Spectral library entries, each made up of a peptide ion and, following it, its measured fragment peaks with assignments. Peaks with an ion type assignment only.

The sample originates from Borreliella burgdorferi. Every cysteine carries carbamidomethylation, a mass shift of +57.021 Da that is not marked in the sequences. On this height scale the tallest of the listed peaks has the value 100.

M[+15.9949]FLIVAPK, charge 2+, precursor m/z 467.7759
> 84.08 22 "imm. K-NH3"
> 86.10 54 "imm. L/I"
> 101.11 3 "imm. K"
> 120.08 19 "imm. F"
> 129.10 33 "y1-H2O"
> 130.09 10 "y1-NH3"
> 141.10 3 "internal AP-CO"
> 143.12 3 "internal VA-CO"
> 147.11 29 "y1"
> 169.10 3 "internal AP"
> 171.11 3 "internal VA"
> 185.17 2 "internal IV-CO"
> 199.18 6 "internal LI-CO"
> 213.16 4 "internal IV"
> 226.16 17 "y2-H2O"
> 227.18 10 "internal LI"
> 231.11 6 "b2-CH4SO"
> 233.17 4 "internal FL-CO"
> 244.17 100 "y2"
> 261.16 3 "internal FL"
> 267.12 57 "a2"
> 284.20 3 "internal IVA"
> 295.11 21 "b2"
> 315.20 40 "y3"
> 326.24 8 "internal LIV"
> 344.20 15 "b3-CH4SO"
> 374.24 4 "internal FLI"
> 380.20 2 "a3"
> 397.28 4 "internal LIVA"
> 408.20 26 "b3"
> 414.27 26 "y4"
> 435.78 43 "precursor-CH4SO^2+"
> 457.28 7 "b4-CH4SO"
> 459.26 5 "precursor-NH3^2+"
> 521.28 4 "b4"
> 527.36 40 "y5"
> 556.35 8 "b5-CH4SO"
> 627.39 18 "b6-CH4SO"
> 640.44 39 "y6"
> 787.51 12 "y7"
ID confidence: firm, 99%

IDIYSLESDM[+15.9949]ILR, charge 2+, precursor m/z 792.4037
> 136.08 30 "imm. Y"
> 158.09 2 "y1-NH3"
> 175.12 17 "y1"
> 199.18 2 "internal IL-CO"
> 201.12 20 "a2"
> 215.14 3 "internal LE-CO"
> 223.11 3 "internal YS-CO"
> 227.18 2 "internal IL"
> 229.12 53 "b2"
> 233.09 3 "internal YS-H2O"
> 243.13 3 "internal LE"
> 249.16 17 "internal IY-CO"
> 251.10 9 "internal YS"
> 271.18 2 "y2-NH3"
> 277.16 10 "internal IY"
> 288.20 8 "y2"
> 314.21 5 "a3"
> 330.17 3 "internal SLE"
> 342.20 30 "b3"
> 346.18 11 "internal IYS-H2O"
> 364.19 6 "internal IYS"
> 392.18 6 "internal DIY"
> 401.29 3 "y3"
> 477.27 5 "a4"
> 479.22 9 "internal DIYS"
> 484.33 15 "y4-CH4SO"
> 505.27 3 "b4"
> 540.27 2 "y9^2+"
> 548.32 14 "y4"
> 564.30 3 "a5"
> 574.29 7 "b5-H2O"
> 592.30 5 "b5"
> 599.35 5 "y5-CH4SO"
> 663.35 9 "y5"
> 686.39 29 "y6-CH4SO"
> 750.38 37 "y6"
> 815.43 52 "y7-CH4SO"
> 861.42 6 "y7-H2O"
> 879.43 55 "y7"
> 928.51 38 "y8-CH4SO"
> 974.50 2 "y8-H2O"
> 992.51 37 "y8"
> 1015.54 100 "y9-CH4SO"
> 1061.53 10 "y9-H2O"
> 1079.54 95 "y9"
> 1178.61 72 "y10-CH4SO"
> 1224.59 7 "y10-H2O"
> 1242.61 58 "y10"
> 1291.69 10 "y11-CH4SO"
> 1355.69 7 "y11"
> 1406.72 12 "y12-CH4SO"
> 1470.72 7 "y12"
ID confidence: firm, 99%